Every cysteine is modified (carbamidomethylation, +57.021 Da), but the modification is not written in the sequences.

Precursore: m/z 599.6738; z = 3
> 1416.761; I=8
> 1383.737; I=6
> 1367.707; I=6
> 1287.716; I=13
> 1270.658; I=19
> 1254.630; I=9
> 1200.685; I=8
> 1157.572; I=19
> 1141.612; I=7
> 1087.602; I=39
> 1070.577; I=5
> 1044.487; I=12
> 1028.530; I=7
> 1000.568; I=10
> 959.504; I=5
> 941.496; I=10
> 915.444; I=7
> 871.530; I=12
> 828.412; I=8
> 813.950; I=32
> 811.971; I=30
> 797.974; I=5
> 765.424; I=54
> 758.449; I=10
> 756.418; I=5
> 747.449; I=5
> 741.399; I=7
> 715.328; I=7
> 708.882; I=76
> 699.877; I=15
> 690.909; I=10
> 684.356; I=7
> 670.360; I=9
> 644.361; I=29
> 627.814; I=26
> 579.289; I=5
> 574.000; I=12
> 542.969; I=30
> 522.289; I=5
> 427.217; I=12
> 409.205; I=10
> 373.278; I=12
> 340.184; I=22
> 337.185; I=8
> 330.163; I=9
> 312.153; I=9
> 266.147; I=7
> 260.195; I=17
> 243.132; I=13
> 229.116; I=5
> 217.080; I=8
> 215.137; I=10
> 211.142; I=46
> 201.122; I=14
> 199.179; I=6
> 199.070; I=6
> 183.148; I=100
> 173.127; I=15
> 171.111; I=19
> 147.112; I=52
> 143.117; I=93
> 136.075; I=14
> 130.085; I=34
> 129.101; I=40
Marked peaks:
ion	m/z
y1	147.112
y2	260.195
y3	373.278
y6	758.449
y7	871.530
y8	1000.568
y9	1087.602
y10	1200.685
y11	1287.716
y11^2	644.361
y12	1416.761
y12^2	708.882
y13^2	765.424
y14^2	813.950
y14^3	542.969
b2	171.111
y1-18	129.101
y1-17	130.085
y9-17	1070.577
y12-18^2	699.877
y13-18^2	756.418
a2	143.117
internal-SI-28	173.127
internal-IP-28	183.148
internal-ES-18	199.070
internal-SI	201.122
internal-IP	211.142
internal-LE-28	215.137
internal-ES	217.080
internal-DL	229.116
internal-LE	243.132
internal-LES-18	312.153
internal-LES	330.163
internal-PLE	340.184
internal-PLES	427.217
Rank 1: GIPLESISQ[+0.9840]LNRDLIK (prob. 98%)
Modifications: deamidation on Q9
Chemical formula: C79H137N21O26
Precursor error: -2.7 ppm
Explained intensity: 75%
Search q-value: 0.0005
Observed mass: 1796.000 Da
Residues whose order the peaks leave open: G1-I2, N11-D13

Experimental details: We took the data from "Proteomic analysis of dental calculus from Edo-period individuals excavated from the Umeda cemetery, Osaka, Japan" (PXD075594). Experimental condition: organism: Homo sapiens; material: dental calculus (archaeological). Proteolytic enzyme: trypsin. Note that the data were acquired on Q Exactive Plus with HCD fragmentation.